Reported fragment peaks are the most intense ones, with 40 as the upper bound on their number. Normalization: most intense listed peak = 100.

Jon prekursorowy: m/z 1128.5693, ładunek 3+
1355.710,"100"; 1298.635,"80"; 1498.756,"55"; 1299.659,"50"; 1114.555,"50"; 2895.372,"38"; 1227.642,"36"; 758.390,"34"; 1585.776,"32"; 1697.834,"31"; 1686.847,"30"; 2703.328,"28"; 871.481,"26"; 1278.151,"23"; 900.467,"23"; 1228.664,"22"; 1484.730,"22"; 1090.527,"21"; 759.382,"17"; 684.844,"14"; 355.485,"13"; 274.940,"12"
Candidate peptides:
1) GLTQASRNANDGISIAQTTEGALNEINNNLQR | 90%
Modifications: none
Molecular formula: C137H231N47O53
Mass error: +1.0 ppm
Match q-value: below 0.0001
Observed mass: 3382.686 Da
Assigned peaks:
1355.710,"100" y12; 1298.635,"80" b13; 1498.756,"55" b15; 1299.659,"50" none; 1114.555,"50" y9; 2895.372,"38" none; 1227.642,"36" y10; 758.390,"34" y6; 1585.776,"32" y14; 1697.834,"31" b17; 1686.847,"30" y15; 2703.328,"28" none; 871.481,"26" y7; 1278.151,"23" none; 900.467,"23" none; 1228.664,"22" none; 1484.730,"22" y13; 1090.527,"21" none; 759.382,"17" none; 684.844,"14" none; 355.485,"13" none; 274.940,"12" none

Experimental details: Taxonomy: Salmonella enterica subsp. enterica serovar Typhimurium str. 14028S. Experimental condition: strain: 14028s (NCTC 12023); genotype: wild type; material: whole cell lysate; treatment: growth temperature 20 °C; medium: LB medium. Proteolysis: trypsin. The instrument in this experiment was Q Exactive.